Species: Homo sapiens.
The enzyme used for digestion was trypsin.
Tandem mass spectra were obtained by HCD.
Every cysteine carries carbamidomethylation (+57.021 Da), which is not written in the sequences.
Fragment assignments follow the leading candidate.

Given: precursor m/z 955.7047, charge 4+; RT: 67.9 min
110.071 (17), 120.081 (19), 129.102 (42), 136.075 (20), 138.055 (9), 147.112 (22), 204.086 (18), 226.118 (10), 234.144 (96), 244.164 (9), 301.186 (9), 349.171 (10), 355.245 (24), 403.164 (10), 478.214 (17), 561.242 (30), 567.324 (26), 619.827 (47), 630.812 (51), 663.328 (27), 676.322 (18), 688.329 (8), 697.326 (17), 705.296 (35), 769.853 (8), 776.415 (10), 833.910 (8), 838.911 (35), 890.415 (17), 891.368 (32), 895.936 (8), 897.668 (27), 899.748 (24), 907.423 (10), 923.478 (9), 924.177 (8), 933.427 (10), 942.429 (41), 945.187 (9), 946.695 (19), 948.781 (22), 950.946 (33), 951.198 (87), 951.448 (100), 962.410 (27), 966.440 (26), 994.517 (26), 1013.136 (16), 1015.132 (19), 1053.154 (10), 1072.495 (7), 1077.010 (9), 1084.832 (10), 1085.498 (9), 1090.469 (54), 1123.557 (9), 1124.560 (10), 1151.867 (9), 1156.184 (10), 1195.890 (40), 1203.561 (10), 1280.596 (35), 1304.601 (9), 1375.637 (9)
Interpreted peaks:
ion	m/z
y1+ +K	147.11
y2+ +S	234.14
y3+ +D	349.17
y4+ +E	478.21
y6+ +GK	663.33
y7+ +L	776.42
y8+ +F	923.48
y9+ +A	994.52
y10+ +E	1123.56
y11++ +H	630.81
y12+ +D	1375.64
y12++	688.33
y13++ +Y	769.85
y15++ +FQ	907.42
y16++ +S	950.95
y28+++	1084.83
b3+ +VVR	355.25
b5+ +PD	567.32
b11++	619.83
b15++	838.91
b16++ +N	895.94
b19++ +QSF	1077.01
b24+++	942.43
b26+++ +AF	1015.13
b31+++	1195.89
y1-H2O+	129.10
b17-NH3++	951.45
precursor-NH3++++	951.20
immonium H	110.07
immonium F	120.08
immonium Y	136.08
y10+ iso1	1124.56
Leading candidate: VVRPDSELGERPPEDNQSFQYDHEAFLGKEDSK as its M+1 isotope
Est. probability: 90%
Modifications: none; Molecular formula: C165H248N46O59; Share of listed intensity explained: 62%; Protein match: Reticulocalbin-1 (RCN1, Q15293); Neutral mass: 3818.790 Da (M+1 peak)